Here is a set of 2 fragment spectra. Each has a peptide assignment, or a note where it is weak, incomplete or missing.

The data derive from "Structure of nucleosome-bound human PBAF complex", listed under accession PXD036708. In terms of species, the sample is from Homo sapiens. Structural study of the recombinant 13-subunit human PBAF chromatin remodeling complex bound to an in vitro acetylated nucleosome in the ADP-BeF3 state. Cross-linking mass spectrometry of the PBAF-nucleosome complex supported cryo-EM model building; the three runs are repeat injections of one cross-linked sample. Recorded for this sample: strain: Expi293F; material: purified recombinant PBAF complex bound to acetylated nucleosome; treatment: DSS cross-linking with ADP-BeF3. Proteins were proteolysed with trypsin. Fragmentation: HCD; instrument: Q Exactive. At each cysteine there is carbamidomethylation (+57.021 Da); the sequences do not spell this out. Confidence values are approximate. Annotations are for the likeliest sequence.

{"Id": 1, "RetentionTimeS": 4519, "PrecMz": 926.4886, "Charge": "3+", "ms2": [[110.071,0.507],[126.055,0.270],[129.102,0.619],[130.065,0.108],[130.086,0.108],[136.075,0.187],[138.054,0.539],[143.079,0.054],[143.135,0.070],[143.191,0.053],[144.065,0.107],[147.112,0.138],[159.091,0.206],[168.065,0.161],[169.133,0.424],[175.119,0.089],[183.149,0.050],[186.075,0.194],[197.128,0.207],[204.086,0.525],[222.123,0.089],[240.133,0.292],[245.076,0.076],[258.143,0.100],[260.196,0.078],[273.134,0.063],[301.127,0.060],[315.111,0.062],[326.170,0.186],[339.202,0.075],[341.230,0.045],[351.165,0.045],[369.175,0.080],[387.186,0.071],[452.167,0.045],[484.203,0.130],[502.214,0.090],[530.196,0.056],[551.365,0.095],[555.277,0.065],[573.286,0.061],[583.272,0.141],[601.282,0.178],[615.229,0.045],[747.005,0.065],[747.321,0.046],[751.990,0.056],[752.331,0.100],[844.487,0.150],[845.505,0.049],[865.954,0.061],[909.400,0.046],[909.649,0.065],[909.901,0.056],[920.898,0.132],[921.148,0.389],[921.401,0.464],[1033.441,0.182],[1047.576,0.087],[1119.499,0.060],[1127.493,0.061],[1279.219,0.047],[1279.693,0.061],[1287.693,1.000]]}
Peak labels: -
First choice: no peptide assigned

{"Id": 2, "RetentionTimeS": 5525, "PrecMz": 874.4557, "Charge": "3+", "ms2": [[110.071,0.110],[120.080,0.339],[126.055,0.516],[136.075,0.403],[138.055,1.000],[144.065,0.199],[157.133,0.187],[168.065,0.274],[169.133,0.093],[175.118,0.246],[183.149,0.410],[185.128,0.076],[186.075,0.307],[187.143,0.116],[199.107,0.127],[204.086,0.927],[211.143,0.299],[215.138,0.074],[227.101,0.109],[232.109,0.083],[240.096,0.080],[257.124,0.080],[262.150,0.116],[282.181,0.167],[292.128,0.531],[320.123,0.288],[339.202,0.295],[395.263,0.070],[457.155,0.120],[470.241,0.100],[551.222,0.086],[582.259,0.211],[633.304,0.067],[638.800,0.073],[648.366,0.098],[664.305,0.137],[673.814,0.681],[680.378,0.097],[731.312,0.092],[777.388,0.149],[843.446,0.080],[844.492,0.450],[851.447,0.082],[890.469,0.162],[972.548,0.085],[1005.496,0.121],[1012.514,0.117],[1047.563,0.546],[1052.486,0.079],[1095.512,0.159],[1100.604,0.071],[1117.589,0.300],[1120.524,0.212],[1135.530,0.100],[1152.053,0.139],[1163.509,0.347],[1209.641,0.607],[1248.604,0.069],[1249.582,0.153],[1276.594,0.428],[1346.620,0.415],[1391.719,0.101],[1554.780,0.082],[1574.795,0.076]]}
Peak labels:
175.118 y1
648.366 y6
844.492 y8
972.548 y9
1100.604 y10
1391.719 y12
1554.780 y13
1012.514 y17(2+)
1117.589 y19(2+)
185.128 b2
282.181 b3
395.263 b4
1574.795 b13
157.133 a2
138.055 HexNAc fragment
144.065 HexNAc fragment
168.065 HexNAc-2H2O
186.075 HexNAc-H2O
204.086 HexNAc
1209.641 Y0(2+)
183.149 internal-IP-CO
211.143 internal-IP
257.124 internal-QQ
292.128 internal-YQ
339.202 internal-PIQ
470.241 internal-PIQM
633.304 internal-PIQMY
680.378 internal-PLPIQM
136.075 imm. Y
First choice: AIPLPIQMYYQQQPVSTSVVR and O-linked sugar of composition HexNAc1 (+203.079 Da), position not fixed by the fragments (confidence 90%)